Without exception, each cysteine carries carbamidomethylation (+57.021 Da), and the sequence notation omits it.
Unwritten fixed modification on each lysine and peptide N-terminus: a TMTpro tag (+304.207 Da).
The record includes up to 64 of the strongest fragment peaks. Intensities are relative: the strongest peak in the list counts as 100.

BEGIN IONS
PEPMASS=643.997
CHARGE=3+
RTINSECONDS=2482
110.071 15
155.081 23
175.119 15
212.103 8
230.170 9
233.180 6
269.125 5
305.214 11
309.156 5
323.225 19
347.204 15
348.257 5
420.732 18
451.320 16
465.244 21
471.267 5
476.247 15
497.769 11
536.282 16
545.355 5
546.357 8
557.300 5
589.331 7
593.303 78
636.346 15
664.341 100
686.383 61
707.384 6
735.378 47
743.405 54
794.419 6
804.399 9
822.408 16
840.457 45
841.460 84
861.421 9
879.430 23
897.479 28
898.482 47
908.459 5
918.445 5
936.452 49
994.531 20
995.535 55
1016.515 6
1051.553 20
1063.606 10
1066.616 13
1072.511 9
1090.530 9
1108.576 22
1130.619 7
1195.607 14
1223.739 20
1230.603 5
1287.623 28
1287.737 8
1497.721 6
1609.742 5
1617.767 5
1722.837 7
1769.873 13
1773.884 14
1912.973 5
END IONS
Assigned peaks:
m/z 175.119: y1 +R
m/z 347.204: y3 +AT
m/z 476.247: y4 +E
m/z 589.331: y5 +L
m/z 686.383: y6 +P
m/z 743.405: y7 +G
m/z 840.457: y8 +P
m/z 420.732: y8++
m/z 897.479: y9 +G
m/z 994.531: y10 +P
m/z 497.769: y10++
m/z 1051.553: y11 +G
m/z 1108.576: y12 +G
m/z 1195.607: y13 +S
m/z 465.244: b1 +C
m/z 536.282: b2 +A
m/z 593.303: b3 +G
m/z 664.341: b4 +A
m/z 735.378: b5 +A
m/z 822.408: b6 +S
m/z 879.430: b7 +G
m/z 936.452: b8 +G
m/z 1090.530: b10 +PG
m/z 804.399: b6-H2O
m/z 861.421: b7-H2O
m/z 918.445: b8-H2O
m/z 1072.511: b10-H2O
m/z 636.346: a4
m/z 707.384: a5
m/z 794.419: a6
m/z 908.459: a8
m/z 155.081: int GP
m/z 212.103: int GGP
m/z 269.125: int GGPG
m/z 309.156: int GPGP
m/z 305.214: intact tag
Rank 1: CAGAASGGPGPGPLEATR [almost certain, 99%]
Modified residues: only the fixed ones; Theoretical neutral mass: 1928.9699 Da; Share of listed intensity explained: 66%; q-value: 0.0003; Source protein: Similar to RalBP1 associated Eps domain containing protein 2 (RalBP1-interacting protein 2) (Predicted) (Reps2, A6K2P2); Location: 32-49; Organism: Rattus norvegicus; Neutral mass: 1928.969 Da; Residues whose order the peaks leave open: A16-T17

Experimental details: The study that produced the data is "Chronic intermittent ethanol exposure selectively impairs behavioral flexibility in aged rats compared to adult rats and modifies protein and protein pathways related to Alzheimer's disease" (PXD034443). The origin of the sample is Rattus norvegicus. The proteins underwent trypsin digestion. Recorded on Q Exactive HF.